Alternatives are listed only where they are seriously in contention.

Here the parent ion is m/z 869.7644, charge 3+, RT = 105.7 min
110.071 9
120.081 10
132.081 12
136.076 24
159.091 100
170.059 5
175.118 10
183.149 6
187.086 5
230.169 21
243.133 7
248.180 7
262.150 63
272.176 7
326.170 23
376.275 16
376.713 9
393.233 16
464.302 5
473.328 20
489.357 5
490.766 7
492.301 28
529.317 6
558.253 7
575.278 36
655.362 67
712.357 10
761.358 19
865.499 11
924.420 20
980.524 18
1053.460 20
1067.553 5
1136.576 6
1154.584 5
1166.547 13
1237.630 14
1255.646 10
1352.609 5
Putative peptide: [+229.1629]-YVYPLDSSTWIEYWPTDSR, probability 90%
Mods: a TMT 6/10/11-plex tag on the N-terminus | Chemical formula: C120[13C]4H172N25[15N]O36 | Calculated monoisotopic mass: 2606.2532 Da | Precursor error: +7.0 ppm | Bond coverage: 15 of 18 | Observed mass: 2606.271 Da | Stretches of unproven order: P4-L5, P15-D17
Interpreted peaks:
| m/z | ion |
|---|---|
| 136.076 | immonium Y |
| 159.091 | immonium W |
| 175.118 | y1 |
| 230.169 | intact tag |
| 243.133 | int IE |
| 262.150 | y2 |
| 326.170 | int PLD |
| 393.233 | b1 |
| 464.302 | a2 |
| 492.301 | b2 |
| 558.253 | y5-NH3 |
| 575.278 | y5 |
| 655.362 | b3 |
| 761.358 | y6 |
| 865.499 | b5 |
| 924.420 | y7 |
| 980.524 | b6 |
| 1053.460 | y8 |
| 1067.553 | b7 |
| 1136.576 | b8-H2O |
| 1154.584 | b8 |
| 1166.547 | y9 |
| 1237.630 | b9-H2O |
| 1255.646 | b9 |
| 1352.609 | y10 |

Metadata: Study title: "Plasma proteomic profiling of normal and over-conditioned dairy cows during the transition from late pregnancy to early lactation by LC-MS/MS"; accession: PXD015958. The sample was prepared from Bos taurus. The study asks how the plasma proteome of dairy cows changes during the transition from late pregnancy to early lactation, and whether it differs between over-conditioned (high body condition score) and normal cows. Plasma from 5 cows per group at days -49, +7 and +21 relative to calving was measured by TMT 10plex quantitative proteomics, with a pooled internal standard in each plex. Experimental condition: strain: Holstein; material: blood plasma. Cleavage enzyme: trypsin. Mass spectrometer used: Q Exactive Plus.